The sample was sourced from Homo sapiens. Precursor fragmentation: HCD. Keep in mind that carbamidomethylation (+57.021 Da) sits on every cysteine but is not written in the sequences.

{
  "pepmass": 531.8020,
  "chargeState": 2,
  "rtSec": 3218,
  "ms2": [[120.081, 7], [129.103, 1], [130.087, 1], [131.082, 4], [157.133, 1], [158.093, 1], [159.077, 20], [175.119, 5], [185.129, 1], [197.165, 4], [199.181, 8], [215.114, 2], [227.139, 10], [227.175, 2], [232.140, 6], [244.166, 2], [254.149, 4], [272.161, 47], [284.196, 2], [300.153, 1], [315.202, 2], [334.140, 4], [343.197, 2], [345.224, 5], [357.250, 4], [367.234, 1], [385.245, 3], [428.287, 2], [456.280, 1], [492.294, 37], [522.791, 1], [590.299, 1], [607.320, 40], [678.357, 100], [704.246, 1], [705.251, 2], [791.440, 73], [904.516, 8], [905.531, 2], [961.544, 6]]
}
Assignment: TGLLADFLGR (0.99)
Molecular formula: C48H79N13O14
Monoisotopic mass: 1061.5869 Da
Share of listed intensity explained: 92%
Backbone bonds with an ion: 9 of 9
Organism: Homo sapiens
Neutral mass: 1061.589 Da
Order taken from the database: none
Matched peaks: 120.081: immonium F; 131.082: a2; 157.133: LA-CO internal; 158.093: y1-NH3; 159.077: b2; 175.119: y1; 185.129: LA internal; 199.181: LL-CO internal; 215.114: y2-NH3; 227.175: LL internal; 232.140: y2; 244.166: a3; 254.149: b3-H2O; 272.161: b3; 284.196: GLL internal; 300.153: LAD internal; 334.140: ADF internal; 345.224: y3; 357.250: a4; 367.234: b4-H2O; 385.245: b4; 428.287: a5; 456.280: b5; 492.294: y4; 522.791: precursor-H2O++; 607.320: y5; 678.357: y6; 791.440: y7; 961.544: y9